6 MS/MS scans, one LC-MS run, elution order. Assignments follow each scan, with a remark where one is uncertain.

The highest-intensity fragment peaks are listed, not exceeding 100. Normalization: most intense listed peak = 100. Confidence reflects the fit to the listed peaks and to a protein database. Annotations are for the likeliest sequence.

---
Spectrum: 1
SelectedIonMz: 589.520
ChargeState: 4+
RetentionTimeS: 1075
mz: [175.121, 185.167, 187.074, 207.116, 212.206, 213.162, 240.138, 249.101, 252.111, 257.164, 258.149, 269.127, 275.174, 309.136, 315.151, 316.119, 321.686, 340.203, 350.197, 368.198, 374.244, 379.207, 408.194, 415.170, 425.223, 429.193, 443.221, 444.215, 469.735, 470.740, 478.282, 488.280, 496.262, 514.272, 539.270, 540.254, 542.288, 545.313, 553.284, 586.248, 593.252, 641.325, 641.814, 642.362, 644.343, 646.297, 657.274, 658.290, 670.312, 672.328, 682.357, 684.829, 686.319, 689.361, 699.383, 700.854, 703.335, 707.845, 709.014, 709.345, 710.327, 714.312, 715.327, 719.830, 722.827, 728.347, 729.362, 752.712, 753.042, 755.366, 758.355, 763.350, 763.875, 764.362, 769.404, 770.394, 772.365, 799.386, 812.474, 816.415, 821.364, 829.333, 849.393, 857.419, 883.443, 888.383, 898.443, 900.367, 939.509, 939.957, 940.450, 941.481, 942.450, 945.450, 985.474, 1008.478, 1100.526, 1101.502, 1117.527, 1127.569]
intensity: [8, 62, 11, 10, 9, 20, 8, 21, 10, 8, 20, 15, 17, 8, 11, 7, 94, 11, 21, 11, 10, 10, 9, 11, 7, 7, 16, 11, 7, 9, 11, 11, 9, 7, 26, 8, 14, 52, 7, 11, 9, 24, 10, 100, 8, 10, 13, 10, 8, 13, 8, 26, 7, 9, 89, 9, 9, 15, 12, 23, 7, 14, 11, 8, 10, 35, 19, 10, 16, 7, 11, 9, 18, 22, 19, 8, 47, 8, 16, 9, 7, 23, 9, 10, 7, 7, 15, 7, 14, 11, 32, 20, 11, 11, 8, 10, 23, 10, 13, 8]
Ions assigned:
| m/z | ion |
|---|---|
| 728.347 | y13++ |
| 940.450 | y8+ |
| 684.829 | y12++ |
| 539.270 | y9++ |
| 641.325 | y11++ |
| 829.333 | b10+ |
| 763.875 | y14++ |
| 443.221 | y3+ |
| 714.312 | b9+ |
| 542.288 | y4+ |
| 657.274 | b8+ |
| 672.328 | y5-NH3+ |
| 415.170 | b10++ |
| 586.248 | b7+ |
| 252.111 | b3+ |
| 689.361 | y5+ |
| 470.740 | y8++ |
| 175.121 | y1+ |
| 309.136 | b4+ |
| 719.830 | y13-NH3++ |
| 755.366 | y14-NH3++ |
| 883.443 | y7+ |
| 821.364 | y15++ |
| 900.367 | b11+ |
Interpretation: GGHGYGGAGDASSGFHGGHFVHMR (confident)
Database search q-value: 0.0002

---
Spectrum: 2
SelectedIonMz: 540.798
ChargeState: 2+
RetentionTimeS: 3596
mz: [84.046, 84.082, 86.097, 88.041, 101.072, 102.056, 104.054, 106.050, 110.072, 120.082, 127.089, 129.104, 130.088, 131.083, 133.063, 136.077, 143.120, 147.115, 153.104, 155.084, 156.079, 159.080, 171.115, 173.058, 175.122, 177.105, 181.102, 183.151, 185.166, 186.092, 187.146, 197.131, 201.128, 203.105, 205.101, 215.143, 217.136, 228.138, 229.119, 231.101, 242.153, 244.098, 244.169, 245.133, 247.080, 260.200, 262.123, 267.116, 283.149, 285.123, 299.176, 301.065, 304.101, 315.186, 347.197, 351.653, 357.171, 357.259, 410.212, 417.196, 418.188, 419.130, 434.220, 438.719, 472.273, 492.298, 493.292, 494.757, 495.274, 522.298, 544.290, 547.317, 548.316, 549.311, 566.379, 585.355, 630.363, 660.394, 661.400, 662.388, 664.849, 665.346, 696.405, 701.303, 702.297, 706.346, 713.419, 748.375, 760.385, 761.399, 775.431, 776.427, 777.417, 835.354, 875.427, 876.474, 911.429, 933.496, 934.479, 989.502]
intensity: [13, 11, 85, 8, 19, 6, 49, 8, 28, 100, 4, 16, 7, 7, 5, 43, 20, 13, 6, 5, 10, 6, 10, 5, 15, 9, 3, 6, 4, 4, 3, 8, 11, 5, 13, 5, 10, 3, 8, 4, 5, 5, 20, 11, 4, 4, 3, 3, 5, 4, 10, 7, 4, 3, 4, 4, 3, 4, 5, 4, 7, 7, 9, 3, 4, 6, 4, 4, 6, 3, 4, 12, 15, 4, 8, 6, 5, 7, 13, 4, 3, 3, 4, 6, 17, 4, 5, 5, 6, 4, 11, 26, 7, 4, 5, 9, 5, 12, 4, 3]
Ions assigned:
| m/z | ion |
|---|---|
| 120.082 | immonium F |
| 86.097 | immonium L/I |
| 136.077 | immonium Y |
| 244.169 | y2+ |
| 101.072 | immonium Q |
| 129.104 | y1-H2O+ |
| 147.115 | y1+ |
| 84.046 | immonium Q-NH3 |
| 205.101 | b2+ |
| 933.496 | y8+ |
| 84.082 | immonium K-NH3 |
| 177.105 | a2+ |
| 876.474 | y7+ |
| 88.041 | immonium D |
| 130.088 | y1-NH3+ |
| 585.355 | y5+ |
| 713.419 | y6+ |
| 934.479 | b8+ |
| 696.405 | y6-NH3+ |
| 472.273 | y4+ |
Interpretation: FGYQLDLPK (probable)
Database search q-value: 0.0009

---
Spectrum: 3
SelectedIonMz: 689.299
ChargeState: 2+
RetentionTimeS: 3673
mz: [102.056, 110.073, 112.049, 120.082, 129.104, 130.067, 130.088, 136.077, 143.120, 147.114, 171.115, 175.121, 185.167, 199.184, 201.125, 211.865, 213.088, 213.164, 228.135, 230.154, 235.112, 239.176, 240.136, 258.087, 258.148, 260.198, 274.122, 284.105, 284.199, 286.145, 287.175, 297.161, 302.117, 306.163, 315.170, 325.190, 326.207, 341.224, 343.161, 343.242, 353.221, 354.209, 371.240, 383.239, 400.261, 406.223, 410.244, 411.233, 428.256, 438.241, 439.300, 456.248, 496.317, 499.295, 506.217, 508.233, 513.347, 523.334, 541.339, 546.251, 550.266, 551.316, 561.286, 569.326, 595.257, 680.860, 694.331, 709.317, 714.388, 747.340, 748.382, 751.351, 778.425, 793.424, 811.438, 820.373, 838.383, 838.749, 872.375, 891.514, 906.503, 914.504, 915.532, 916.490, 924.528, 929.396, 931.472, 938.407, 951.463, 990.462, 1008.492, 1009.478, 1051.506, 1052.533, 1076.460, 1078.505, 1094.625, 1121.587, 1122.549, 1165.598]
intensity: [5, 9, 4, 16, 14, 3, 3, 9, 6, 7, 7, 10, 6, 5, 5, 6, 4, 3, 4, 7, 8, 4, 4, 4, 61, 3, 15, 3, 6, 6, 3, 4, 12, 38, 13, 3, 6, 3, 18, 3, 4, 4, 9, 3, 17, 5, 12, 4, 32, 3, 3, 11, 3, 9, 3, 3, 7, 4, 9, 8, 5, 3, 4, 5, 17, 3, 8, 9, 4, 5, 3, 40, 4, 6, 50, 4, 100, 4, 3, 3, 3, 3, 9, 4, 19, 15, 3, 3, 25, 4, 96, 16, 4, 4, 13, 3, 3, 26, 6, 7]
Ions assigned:
| m/z | ion |
|---|---|
| 120.082 | immonium F |
| 929.396 | y8+ |
| 274.122 | a2+ |
| 1076.460 | y9+ |
| 302.117 | b2+ |
| 175.121 | y1+ |
| 136.077 | immonium Y |
| 709.317 | y6+ |
| 546.251 | y5+ |
| 284.105 | b2-H2O+ |
| 872.375 | y7+ |
| 506.217 | b4+ |
Interpretation: DWFGYYGGPC(+57.02)R (likely)

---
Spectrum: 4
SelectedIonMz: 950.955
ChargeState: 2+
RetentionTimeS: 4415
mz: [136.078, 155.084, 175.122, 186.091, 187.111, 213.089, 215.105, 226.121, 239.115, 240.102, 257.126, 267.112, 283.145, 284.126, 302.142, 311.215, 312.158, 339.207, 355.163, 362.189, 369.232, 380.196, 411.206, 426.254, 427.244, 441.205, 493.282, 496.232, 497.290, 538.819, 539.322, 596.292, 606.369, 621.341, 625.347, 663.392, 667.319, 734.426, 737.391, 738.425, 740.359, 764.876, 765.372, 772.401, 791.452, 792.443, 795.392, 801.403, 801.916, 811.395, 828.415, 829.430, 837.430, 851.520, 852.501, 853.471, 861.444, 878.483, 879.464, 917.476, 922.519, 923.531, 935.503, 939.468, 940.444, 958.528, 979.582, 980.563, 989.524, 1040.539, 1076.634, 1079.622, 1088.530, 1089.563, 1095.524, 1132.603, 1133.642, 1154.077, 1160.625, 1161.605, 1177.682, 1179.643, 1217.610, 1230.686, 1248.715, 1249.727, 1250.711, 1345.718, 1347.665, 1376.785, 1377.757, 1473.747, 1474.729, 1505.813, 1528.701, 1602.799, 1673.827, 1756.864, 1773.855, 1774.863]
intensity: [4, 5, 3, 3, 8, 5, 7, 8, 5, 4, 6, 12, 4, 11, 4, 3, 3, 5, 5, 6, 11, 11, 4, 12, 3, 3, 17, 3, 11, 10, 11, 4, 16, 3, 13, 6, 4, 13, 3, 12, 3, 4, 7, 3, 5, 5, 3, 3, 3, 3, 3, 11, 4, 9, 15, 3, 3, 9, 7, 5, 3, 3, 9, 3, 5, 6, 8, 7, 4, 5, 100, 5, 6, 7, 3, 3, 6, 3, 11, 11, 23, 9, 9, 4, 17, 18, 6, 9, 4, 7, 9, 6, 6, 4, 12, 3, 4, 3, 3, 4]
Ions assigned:
| m/z | ion |
|---|---|
| 829.430 | y7+ |
| 284.126 | b3-H2O+ |
| 187.111 | a2+ |
| 215.105 | b2+ |
| 1088.530 | y9+ |
| 355.163 | b4-H2O+ |
| 772.401 | y6+ |
Interpretation: DVSAPDVEMQGPDWNLK (probable)
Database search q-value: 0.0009

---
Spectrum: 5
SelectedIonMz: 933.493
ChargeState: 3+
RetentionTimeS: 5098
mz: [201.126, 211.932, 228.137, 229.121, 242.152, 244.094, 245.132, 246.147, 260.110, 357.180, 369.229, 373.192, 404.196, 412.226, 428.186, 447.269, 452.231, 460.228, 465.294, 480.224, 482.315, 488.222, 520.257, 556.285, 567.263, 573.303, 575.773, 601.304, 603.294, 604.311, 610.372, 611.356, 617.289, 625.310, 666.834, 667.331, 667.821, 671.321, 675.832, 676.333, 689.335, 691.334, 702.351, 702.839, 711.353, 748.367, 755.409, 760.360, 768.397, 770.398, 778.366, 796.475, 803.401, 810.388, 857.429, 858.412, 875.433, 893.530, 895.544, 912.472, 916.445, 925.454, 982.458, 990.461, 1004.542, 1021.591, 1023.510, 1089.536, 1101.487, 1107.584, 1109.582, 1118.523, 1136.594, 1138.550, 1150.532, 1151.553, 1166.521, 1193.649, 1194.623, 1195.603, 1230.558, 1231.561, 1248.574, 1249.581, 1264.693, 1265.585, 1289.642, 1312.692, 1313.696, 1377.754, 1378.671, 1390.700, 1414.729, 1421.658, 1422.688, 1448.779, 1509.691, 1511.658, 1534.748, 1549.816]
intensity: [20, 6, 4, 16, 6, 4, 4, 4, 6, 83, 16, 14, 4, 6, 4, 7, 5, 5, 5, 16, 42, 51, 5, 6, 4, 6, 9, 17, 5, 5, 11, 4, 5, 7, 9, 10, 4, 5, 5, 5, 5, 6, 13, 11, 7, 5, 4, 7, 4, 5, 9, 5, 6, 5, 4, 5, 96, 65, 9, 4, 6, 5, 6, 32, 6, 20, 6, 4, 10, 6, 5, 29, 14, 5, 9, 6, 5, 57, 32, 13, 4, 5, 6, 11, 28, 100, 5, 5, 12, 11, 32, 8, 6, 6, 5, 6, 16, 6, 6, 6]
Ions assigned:
| m/z | ion |
|---|---|
| 357.180 | internal LAGD |
| 893.530 | y8+ |
| 1193.649 | y11+ |
| 482.315 | y4+ |
| 1264.693 | y12+ |
| 1021.591 | y9+ |
| 480.224 | b5+ |
| 373.192 | internal PFQ |
| 1136.594 | y10+ |
| 702.351 | b14-H2O++ |
| 1377.754 | y13+ |
| 1249.581 | b12+ |
| 610.372 | y5+ |
| 702.839 | b14-NH3++ |
| 667.331 | b13-NH3++ |
| 575.773 | b11++ |
| 666.834 | b13-H2O++ |
| 1150.532 | b11+ |
| 778.366 | b8+ |
| 711.353 | b14++ |
| 625.310 | b12++ |
| 447.269 | y8++ |
| 1421.658 | b14+ |
| 242.152 | internal LAG |
| 691.334 | b7+ |
| 803.401 | b16++ |
| 1004.542 | y9-NH3+ |
| 1448.779 | y14+ |
| 1549.816 | y15+ |
| 1534.748 | b15+ |
| 412.226 | internal QPSV |
| 452.231 | a5+ |
| 676.333 | b13++ 13C |
| 1312.692 | b26++ |
| 465.294 | y4-NH3+ |
| 796.475 | y7+ |
| 671.321 | internal PNSPFQ |
| 675.832 | b13++ |
| 244.094 | b3+ |
| 567.263 | b11-NH3++ |
Interpretation: GGEHVPNSPFQVTALAGDQPSVQPPLR (confident)
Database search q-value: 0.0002

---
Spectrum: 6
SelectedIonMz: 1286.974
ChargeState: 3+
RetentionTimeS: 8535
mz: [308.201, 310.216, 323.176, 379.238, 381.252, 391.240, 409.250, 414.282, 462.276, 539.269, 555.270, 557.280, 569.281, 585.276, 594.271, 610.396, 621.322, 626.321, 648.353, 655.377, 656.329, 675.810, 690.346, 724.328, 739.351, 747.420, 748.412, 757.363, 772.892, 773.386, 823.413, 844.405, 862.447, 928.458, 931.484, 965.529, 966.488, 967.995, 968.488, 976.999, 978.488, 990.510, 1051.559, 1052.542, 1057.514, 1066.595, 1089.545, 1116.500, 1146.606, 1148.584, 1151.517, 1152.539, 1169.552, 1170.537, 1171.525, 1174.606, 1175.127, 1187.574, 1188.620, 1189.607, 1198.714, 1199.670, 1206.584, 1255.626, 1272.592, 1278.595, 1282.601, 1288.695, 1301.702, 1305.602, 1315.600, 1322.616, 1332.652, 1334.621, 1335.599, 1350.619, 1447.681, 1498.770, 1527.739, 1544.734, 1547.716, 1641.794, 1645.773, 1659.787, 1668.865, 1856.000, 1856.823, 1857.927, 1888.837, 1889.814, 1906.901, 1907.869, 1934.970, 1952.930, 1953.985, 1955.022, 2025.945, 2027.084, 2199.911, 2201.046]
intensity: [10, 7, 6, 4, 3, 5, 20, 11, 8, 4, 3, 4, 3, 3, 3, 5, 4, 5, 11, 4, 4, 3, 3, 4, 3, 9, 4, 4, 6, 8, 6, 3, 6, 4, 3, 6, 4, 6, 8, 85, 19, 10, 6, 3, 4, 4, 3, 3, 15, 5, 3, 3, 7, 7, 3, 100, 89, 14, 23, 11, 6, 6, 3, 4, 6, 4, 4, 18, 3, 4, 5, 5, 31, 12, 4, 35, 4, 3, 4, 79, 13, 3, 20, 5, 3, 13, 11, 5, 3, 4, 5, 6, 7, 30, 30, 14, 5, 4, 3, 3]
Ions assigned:
| m/z | ion |
|---|---|
| 976.999 | y17++ |
| 1544.734 | y13+ |
| 1350.619 | b14+ |
| 1332.652 | y11+ |
| 1645.773 | y14+ |
| 409.250 | internal PPLT |
| 1146.606 | y10+ |
| 648.353 | y5+ |
| 990.510 | y8+ |
| 308.201 | internal PPL |
| 747.420 | y6+ |
| 462.276 | y4+ |
| 968.488 | y17-NH3++ |
| 1169.552 | b13-H2O+ |
| 310.216 | internal PVI |
| 1934.970 | y17-H2O+ |
| 1170.537 | b13-NH3+ |
| 772.892 | y13++ |
| 862.447 | y7+ |
| 823.413 | y14++ |
| 967.995 | y17-H2O++ |
| 1906.901 | b19+ |
| 626.321 | b7+ |
| 1322.616 | a14+ |
| 1659.787 | b17+ |
| 1148.584 | y20-NH3++ |
| 757.363 | b8+ |
| 928.458 | y16++ |
| 1527.739 | y13-NH3+ |
| 1889.814 | b19-NH3+ |
| 1447.681 | b15+ |
| 557.280 | internal PVISC(+57.02) |
| 1116.500 | b12+ |
| 739.351 | b8-H2O+ |
| 844.405 | b9+ |
| 1888.837 | b19-H2O+ |
| 1206.584 | y21++ |
| 1641.794 | b17-H2O+ |
Interpretation: SN(+0.98)GLGPVMSGNTAYPVISC(+57.02)PPLTPDWGVQDVWSSLR (likely)

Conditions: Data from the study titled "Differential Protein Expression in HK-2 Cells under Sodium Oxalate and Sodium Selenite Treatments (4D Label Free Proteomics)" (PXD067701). The sample comes from Homo sapiens. Conditions of this sample: strain: HK-2; material: cells; treatment: sodium oxalate. The sample was digested using trypsin. MS/MS on Q Exactive, fragmentation by HCD.